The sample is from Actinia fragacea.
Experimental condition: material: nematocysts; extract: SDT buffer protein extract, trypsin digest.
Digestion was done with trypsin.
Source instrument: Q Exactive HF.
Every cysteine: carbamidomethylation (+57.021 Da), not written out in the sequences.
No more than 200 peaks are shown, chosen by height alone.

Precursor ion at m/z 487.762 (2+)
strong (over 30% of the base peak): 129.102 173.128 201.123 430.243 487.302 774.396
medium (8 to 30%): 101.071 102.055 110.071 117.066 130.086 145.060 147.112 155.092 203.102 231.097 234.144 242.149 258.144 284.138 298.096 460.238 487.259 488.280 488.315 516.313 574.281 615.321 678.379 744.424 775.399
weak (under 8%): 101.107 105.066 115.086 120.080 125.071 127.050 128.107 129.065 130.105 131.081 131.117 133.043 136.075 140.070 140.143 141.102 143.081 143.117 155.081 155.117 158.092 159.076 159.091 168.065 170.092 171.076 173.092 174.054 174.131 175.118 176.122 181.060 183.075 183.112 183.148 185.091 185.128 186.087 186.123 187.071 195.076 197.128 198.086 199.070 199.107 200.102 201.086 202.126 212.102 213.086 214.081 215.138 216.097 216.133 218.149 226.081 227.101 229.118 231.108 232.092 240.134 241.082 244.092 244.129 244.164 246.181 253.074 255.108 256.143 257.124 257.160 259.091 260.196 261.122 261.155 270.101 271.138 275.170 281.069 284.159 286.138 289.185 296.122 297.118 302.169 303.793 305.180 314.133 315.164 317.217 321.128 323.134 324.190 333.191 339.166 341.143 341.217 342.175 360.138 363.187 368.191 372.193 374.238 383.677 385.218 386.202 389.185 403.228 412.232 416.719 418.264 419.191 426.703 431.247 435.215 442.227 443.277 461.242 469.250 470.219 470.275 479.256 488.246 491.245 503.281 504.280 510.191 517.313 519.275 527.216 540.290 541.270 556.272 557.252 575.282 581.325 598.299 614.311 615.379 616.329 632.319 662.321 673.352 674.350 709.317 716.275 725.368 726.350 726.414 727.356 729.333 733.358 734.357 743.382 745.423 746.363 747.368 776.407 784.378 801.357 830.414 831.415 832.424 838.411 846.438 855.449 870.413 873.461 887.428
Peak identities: 147.112 y_1+ +K, 275.170 y_2+ +Q, 403.228 y_3+ +Q, 516.313 y_4+ +L, 615.379 y_5+ +V, 744.424 y_6+ +E, 873.461 y_7+ +E, 231.097 b_2+ +TE, 360.138 b_3+ +E, 129.102 y_1-H2O+, 130.086 y_1-NH3+, 257.160 y_2-H2O+, 258.144 y_2-NH3+, 385.218 y_3-H2O+, 386.202 y_3-NH3+, 726.414 y_6-H2O+, 855.449 y_7-H2O+, 213.086 b_2-H2O+, 203.102 a_2+, 101.071 Imm-Q, 101.107 Imm-K, 102.055 Imm-E, 130.105 y_1-H2O+ isotope, 517.313 y_4+ isotope, 745.423 y_6+ isotope
Rank 1: TEEVLQQK
Confidence in the match: 99%
Modified residues: none
Theoretical neutral mass: 973.5080 Da
Explained intensity: 20%
Backbone bonds with an ion: 7 of 7
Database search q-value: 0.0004
Precursor neutral mass: 973.509 Da